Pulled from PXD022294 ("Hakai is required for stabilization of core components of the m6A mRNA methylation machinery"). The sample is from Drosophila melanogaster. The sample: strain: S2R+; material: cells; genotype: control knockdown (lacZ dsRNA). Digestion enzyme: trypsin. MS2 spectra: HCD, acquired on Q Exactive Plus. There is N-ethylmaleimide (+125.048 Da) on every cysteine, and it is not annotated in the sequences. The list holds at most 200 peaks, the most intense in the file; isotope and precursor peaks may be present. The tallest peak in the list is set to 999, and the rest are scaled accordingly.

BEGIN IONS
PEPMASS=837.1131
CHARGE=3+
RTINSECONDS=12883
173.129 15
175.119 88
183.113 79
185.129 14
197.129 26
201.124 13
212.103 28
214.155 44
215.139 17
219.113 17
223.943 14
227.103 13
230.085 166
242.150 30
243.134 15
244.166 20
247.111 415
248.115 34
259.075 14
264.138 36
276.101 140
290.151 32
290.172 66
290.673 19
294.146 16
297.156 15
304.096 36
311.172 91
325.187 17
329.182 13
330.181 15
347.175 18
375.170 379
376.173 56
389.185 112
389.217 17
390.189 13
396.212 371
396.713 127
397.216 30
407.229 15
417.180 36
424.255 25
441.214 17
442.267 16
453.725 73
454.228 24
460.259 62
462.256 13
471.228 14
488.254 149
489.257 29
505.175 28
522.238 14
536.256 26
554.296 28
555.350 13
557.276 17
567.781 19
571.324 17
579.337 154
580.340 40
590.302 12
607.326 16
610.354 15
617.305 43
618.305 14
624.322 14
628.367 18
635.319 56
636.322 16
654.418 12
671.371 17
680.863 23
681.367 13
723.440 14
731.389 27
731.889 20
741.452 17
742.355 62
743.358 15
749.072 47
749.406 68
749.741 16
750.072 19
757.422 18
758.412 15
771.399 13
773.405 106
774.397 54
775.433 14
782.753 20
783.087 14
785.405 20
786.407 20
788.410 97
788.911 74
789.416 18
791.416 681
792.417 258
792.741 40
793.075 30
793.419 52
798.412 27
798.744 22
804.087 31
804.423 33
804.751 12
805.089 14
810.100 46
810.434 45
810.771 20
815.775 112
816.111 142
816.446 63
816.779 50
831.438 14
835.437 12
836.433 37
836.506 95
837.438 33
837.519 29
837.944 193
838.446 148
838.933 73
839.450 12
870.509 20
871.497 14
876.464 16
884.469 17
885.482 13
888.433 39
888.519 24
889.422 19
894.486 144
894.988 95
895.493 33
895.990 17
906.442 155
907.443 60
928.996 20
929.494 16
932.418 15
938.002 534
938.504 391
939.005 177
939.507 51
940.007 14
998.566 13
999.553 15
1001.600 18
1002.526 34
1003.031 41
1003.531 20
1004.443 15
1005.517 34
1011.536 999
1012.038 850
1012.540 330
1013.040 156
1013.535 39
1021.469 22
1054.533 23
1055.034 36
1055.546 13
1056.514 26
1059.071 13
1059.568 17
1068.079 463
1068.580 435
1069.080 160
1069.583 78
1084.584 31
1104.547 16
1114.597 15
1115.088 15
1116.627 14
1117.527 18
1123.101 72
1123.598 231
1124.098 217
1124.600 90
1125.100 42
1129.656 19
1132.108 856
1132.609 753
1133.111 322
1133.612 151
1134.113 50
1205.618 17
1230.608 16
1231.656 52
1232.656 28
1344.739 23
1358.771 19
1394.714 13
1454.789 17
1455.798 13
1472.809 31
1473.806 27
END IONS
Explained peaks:
175.119  y1
579.337  y4
290.172  y4 2+
791.416  y6
396.212  y6 2+
906.442  y7
453.725  y7 2+
1021.469  y8
567.781  y9 2+
624.322  y10 2+
680.863  y11 2+
731.389  y12 2+
788.410  y13 2+
894.486  y15 2+
938.002  y16 2+
1011.536  y17 2+
1068.079  y18 2+
1132.108  y19 2+
1205.618  y20 2+
804.087  y20 3+
247.111  b2
375.170  b3
488.254  b4
635.319  b5
835.437  b7
773.405  y6-H2O
888.433  y7-H2O
889.422  y7-NH3
1004.443  y8-NH3
1117.527  y9-NH3
1230.608  y10-NH3
928.996  y16-H2O 2+
1002.526  y17-H2O 2+
1059.071  y18-H2O 2+
1123.101  y19-H2O 2+
1123.598  y19-NH3 2+
183.113  b2-CH4SO
311.172  b3-CH4SO
424.255  b4-CH4SO
471.228  b4-NH3
571.324  b5-CH4SO
870.509  b8-CH4SO
219.113  a2
347.175  a3
460.259  a4
607.326  a5
815.775  precursor-CH4SO 3+
831.438  precursor-NH3 3+
173.129  int. SL-CO
197.129  int. TL-H2O
201.124  int. SL
214.155  int. QL-CO
215.139  int. TL
242.150  int. QL
276.101  int. M(+15.99)Q
329.182  int. NTL
389.185  int. M(+15.99)QL
389.217  int. QLF
442.267  int. NTLL
536.256  int. M(+15.99)QLF
617.305  int. PDTFR
248.115  b2 M+1
290.673  y4 2+ M+1
376.173  b3 M+1
390.189  int. M(+15.99)QL M+1
396.713  y6 2+ M+1
397.216  y6 2+ M+2
454.228  y7 2+ M+1
489.257  b4 M+1
580.340  y4 M+1
618.305  int. PDTFR M+1
636.322  b5 M+1
681.367  y11 2+ M+1
731.889  y12 2+ M+1
788.911  y13 2+ M+1
789.416  y13 2+ M+2
792.417  y6 M+1
793.419  y6 M+2
804.423  y20 3+ M+1
804.751  y20 3+ M+2
805.089  y20 3+ M+3
816.111  precursor-CH4SO 3+ M+1
816.446  precursor-CH4SO 3+ M+2
816.779  precursor-CH4SO 3+ M+3
894.988  y15 2+ M+1
895.493  y15 2+ M+2
895.990  y15 2+ M+3
907.443  y7 M+1
929.494  y16-H2O 2+ M+1
938.504  y16 2+ M+1
939.005  y16 2+ M+2
939.507  y16 2+ M+3
1003.031  y17-H2O 2+ M+1
1003.531  y17-H2O 2+ M+2
1012.038  y17 2+ M+1
1012.540  y17 2+ M+2
1013.040  y17 2+ M+3
1059.568  y18-H2O 2+ M+1
1068.580  y18 2+ M+1
1069.080  y18 2+ M+2
1069.583  y18 2+ M+3
1124.098  y19-NH3 2+ M+1
1124.600  y19-NH3 2+ M+2
1125.100  y19-NH3 2+ M+3
1132.609  y19 2+ M+1
1133.111  y19 2+ M+2
1133.612  y19 2+ M+3
Shortlist:
- VM(+15.99)QLFSLVNTLLLDDPDTFRR [good]
Chemical formula: C112H181N29O34S | Calculated mass: 2508.3046 Da | Bond coverage: 17 of 20